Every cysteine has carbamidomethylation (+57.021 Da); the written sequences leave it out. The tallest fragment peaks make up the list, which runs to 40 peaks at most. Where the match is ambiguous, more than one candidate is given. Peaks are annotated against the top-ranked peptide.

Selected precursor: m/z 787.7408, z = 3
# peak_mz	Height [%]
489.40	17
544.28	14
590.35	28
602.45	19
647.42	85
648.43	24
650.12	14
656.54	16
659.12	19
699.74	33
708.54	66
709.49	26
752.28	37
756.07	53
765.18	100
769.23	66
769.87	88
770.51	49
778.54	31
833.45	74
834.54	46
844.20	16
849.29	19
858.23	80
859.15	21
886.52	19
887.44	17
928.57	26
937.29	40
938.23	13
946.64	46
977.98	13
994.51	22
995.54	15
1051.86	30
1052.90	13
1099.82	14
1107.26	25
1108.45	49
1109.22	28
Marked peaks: y4 (489.40), y5 +T (590.35), y6 +G (647.42), y7 +W (833.45), y8 +L (946.64), b12++ (602.45), b13++ +L (659.12), b14++ +V (708.54), b15++ +L (765.18), b16++ +W (858.23), b17++ +G (886.52), b18++ +T (937.29), b19++ +D (994.51), b20++ +N (1051.86), b21++ +I (1108.45), b13-H2O++ or y17+++ (650.12), y6 isotope (648.43), y7 isotope (834.54)
Match: ADNGGKYPETVALVLWGTDNIK 0.90
Mass error: -0.3 ppm
Share of listed intensity explained: 55%
Backbone bonds with an ion: 10 of 21
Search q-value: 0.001

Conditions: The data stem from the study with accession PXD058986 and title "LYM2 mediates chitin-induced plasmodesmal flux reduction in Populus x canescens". The sample was obtained from Populus tremula x Populus alba. Leaf extract chitin magnetic-bead pull-down, SDS-PAGE, excised gel region in-gel trypsin digest, C18 stage tip; nanoLC on Acclaim PepMap RSLC, Orbitrap Velos Pro, data-dependent top15 CID in ion trap (MaxQuant peak lists). Conditions of this sample: strain: INRA 717-1B4; material: leaf; extract: chitin bead affinity pull-down, SDS-PAGE gel slice in-gel tryptic digest. The peptides come from proteins digested with trypsin. The mass spectrometer used for acquisition was LTQ Orbitrap Velos. Fragment tolerance: 0.5 m/z.